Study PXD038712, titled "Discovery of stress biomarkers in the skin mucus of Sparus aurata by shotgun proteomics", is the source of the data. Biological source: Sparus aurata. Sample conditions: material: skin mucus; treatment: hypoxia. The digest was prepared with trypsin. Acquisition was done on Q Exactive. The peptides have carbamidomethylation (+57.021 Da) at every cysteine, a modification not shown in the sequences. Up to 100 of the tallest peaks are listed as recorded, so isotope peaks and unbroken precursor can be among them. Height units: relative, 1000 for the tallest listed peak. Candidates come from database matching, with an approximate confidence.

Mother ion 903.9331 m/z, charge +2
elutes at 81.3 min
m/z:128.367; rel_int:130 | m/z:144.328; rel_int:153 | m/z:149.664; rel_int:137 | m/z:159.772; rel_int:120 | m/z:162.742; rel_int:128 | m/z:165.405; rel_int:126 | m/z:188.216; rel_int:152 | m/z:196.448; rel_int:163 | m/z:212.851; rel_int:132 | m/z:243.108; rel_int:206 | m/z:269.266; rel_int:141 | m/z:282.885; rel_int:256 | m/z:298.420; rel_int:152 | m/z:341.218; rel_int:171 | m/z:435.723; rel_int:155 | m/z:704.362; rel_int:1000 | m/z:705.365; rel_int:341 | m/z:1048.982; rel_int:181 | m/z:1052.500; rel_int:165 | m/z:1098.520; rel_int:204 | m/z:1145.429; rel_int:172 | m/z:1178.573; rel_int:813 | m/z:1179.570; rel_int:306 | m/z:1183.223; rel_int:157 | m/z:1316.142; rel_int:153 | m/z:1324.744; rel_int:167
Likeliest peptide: NQGETVPFTEPPESFK (60%) or anything else (40%)
Observed mass: 1805.852 Da
Annotation: 243.108 = b2, 704.362 = y6, 705.365 = y6 13C, 1178.573 = y10, 1179.570 = y10 13C